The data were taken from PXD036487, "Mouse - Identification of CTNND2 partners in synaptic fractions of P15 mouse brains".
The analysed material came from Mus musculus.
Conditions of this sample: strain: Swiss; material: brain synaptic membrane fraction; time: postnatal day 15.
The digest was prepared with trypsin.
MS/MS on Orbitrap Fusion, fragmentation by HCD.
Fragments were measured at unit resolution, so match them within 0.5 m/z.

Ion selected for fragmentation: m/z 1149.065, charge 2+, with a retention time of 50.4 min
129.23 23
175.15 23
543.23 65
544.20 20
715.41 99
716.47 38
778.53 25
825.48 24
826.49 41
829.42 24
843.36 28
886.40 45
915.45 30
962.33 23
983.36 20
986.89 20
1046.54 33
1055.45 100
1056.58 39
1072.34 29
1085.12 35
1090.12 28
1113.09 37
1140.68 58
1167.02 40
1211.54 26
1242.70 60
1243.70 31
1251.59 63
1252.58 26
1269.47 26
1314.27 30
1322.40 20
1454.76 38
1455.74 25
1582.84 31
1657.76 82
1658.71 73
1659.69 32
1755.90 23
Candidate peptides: {"KQSGAAPFGAMPVPDQPPSASEK": "probable, 90%"}
Formula: C100H157N27O33S
Explained intensity: 66%
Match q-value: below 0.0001
Organism: Mus musculus
Neutral mass: 2296.115 Da
Fragment assignments:
129.23 23 none
175.15 23 none
543.23 65 b6
544.20 20 b6 iso1
715.41 99 y7
716.47 38 y7 iso1
778.53 25 none
825.48 24 y8-H2O
826.49 41 b9-H2O
829.42 24 y16++
843.36 28 y8
886.40 45 none
915.45 30 b10
962.33 23 none
983.36 20 none
986.89 20 none
1046.54 33 b11
1055.45 100 y10
1056.58 39 y10 iso1
1072.34 29 none
1085.12 35 y22++
1090.12 28 none
1113.09 37 none
1140.68 58 none
1167.02 40 none
1211.54 26 none
1242.70 60 b13
1243.70 31 b13 iso1
1251.59 63 y12
1252.58 26 y12 iso1
1269.47 26 none
1314.27 30 none
1322.40 20 none
1454.76 38 b15
1455.74 25 b15 iso1
1582.84 31 b16
1657.76 82 y16
1658.71 73 y16 iso1
1659.69 32 none
1755.90 23 none